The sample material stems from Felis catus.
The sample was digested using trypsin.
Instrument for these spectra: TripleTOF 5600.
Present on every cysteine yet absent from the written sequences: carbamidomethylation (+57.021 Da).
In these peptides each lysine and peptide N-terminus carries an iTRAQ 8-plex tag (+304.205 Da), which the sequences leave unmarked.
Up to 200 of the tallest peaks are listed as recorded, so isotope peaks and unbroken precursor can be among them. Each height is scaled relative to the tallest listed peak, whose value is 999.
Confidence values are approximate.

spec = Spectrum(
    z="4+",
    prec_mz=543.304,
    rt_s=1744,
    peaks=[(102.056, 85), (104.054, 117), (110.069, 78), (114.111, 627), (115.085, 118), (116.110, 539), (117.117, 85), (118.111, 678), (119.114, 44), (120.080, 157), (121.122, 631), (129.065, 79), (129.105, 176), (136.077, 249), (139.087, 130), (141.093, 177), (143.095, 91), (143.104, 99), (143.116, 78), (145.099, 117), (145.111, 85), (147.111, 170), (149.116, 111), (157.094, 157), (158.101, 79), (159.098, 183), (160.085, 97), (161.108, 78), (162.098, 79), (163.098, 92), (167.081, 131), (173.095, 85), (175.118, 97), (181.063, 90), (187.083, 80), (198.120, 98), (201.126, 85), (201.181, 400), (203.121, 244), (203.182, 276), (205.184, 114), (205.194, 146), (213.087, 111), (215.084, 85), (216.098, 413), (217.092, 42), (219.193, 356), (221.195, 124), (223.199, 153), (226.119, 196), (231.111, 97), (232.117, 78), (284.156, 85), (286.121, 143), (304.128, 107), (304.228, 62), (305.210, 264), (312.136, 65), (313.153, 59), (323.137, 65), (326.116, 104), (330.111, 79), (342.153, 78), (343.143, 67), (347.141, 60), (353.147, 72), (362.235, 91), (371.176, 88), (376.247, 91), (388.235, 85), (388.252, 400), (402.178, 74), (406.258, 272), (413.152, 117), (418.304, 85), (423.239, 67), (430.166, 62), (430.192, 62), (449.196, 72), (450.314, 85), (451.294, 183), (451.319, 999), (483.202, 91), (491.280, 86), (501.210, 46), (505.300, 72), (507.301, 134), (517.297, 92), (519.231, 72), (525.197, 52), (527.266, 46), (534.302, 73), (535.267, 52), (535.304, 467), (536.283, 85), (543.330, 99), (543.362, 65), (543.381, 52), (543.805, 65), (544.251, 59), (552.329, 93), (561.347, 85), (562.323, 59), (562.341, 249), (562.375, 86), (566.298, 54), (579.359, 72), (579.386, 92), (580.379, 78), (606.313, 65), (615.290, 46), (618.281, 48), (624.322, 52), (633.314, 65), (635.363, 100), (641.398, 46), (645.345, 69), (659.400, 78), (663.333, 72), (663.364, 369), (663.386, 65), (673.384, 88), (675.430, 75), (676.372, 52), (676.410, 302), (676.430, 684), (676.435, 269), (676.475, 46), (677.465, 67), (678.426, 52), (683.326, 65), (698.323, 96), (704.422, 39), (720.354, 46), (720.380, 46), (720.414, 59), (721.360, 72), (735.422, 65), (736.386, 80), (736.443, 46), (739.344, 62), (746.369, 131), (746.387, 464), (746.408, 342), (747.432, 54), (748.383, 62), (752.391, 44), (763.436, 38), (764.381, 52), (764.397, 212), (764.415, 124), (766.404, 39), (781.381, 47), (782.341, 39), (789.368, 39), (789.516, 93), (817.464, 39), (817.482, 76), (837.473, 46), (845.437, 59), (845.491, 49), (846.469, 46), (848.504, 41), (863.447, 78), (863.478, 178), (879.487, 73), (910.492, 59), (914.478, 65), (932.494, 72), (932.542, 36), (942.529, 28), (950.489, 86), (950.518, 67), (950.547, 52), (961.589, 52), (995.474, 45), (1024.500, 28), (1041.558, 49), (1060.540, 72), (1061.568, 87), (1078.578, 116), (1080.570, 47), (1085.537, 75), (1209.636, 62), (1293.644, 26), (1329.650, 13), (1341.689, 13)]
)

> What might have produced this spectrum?
TEQTVSQMTALPQK
Certainty: 99%

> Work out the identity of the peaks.
102.056 immonium E, 104.054 immonium M, 114.111 reporter, 116.110 reporter, 117.117 reporter, 118.111 reporter, 119.114 reporter, 121.122 reporter, 347.141 internal-SQM, 406.258 b1, 451.319 y1, 517.297 b2-H2O, 535.304 b2, 579.386 y2, 635.363 a3, 645.345 b3-H2O, 659.400 y3-NH3, 663.364 b3, 676.430 y3, 746.408 b4-H2O, 764.415 b4, 789.516 y4, 863.478 b5, 932.494 b6-H2O, 950.518 b6, 961.589 y6, 1078.578 b7, 1293.644 b9-NH3

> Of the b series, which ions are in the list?
b1, b2, b3, b4, b5, b6 and b7.

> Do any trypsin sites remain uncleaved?
There are none.